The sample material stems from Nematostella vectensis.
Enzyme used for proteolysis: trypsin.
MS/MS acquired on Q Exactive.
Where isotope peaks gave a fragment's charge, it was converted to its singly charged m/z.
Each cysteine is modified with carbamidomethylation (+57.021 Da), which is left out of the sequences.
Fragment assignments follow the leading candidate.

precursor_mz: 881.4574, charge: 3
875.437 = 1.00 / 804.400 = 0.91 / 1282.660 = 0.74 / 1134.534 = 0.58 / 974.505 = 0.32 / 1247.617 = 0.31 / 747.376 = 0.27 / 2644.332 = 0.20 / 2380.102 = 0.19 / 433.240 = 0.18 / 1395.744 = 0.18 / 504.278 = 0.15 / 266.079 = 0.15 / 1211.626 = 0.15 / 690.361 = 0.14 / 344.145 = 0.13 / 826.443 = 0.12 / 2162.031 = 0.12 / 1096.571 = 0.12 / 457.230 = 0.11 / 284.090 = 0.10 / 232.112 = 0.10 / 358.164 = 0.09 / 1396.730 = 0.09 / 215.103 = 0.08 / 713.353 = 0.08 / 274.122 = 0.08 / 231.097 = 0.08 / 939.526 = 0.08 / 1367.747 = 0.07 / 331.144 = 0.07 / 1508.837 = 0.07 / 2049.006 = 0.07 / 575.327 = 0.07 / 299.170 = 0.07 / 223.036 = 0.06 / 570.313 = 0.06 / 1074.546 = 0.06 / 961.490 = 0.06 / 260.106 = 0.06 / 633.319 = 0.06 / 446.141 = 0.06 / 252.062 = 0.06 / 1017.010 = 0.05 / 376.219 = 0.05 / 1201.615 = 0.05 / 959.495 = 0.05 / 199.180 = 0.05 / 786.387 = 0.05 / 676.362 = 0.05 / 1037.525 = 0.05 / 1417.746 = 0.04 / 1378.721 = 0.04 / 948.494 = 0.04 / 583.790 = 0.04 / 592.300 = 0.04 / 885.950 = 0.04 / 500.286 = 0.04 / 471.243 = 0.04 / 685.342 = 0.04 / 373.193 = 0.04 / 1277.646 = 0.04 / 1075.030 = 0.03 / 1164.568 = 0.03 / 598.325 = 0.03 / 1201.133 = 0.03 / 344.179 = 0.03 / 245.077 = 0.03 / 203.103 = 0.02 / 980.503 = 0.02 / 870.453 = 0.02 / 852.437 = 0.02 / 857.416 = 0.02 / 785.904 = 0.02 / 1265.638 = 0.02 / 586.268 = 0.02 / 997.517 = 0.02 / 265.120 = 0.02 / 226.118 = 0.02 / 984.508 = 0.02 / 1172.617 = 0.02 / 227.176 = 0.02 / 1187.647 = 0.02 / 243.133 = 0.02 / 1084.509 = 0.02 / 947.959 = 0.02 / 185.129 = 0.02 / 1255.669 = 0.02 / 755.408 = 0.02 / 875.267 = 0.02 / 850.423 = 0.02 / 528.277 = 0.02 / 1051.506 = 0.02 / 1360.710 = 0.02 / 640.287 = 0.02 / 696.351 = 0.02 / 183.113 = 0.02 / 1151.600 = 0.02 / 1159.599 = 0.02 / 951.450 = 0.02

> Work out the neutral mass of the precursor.
The m/z less the proton mass (1.00728), all multiplied by 3, is 2641.350 Da.

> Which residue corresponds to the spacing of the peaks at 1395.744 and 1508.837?
Spacing 113.093 -> leucine or isoleucine (L/I), residue mass 113.084.

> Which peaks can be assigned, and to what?
376.219 y4+; 433.240 y5+ +G; 504.278 y6+ +A; 690.361 y7+ +W; 747.376 y8+ +G; 804.400 y9+ +G; 875.437 y10+ +A; 974.505 y11+ +V; 1134.534 y12+ +C; 1247.617 y13+ +I; 1360.710 y14+ +I; 215.103 b2+ +VD; 344.145 b3+ +E; 457.230 b4+ +L; 570.313 b5+ +L; 685.342 b6+ +D; 984.508 b9+ +GNK; 1211.626 b11+ +LN; 1282.660 b12+ +A; 1395.744 b13+ +I; 1508.837 b14+ +I; 948.494 b18++; 786.387 y9-H2O+; 857.416 y10-H2O+; 1265.638 b12-NH3+; 633.319 b12-NH3++; 1378.721 b13-NH3+; 1096.571 b21-H2O++; 1367.747 a13+; 185.129 int AI; 199.180 int LL-CO; 227.176 int LL; 232.112 int CV-CO; 243.133 int EL; 245.077 int DE; 260.106 int CV; 274.122 int IC; 299.170 int LNA; 331.144 int CVA; 358.164 int DEL; 373.193 int ICV; 471.243 int DELL

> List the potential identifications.
#1 VDELLDGNKLNAIICVAGGWAGGTAK - 99%

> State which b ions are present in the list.
b2, b3, b4, b5, b6, b9, b11, b12, b13, b14 and b18.

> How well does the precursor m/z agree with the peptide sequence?
Theoretical m/z = 881.4584, thus error = -1.1 ppm.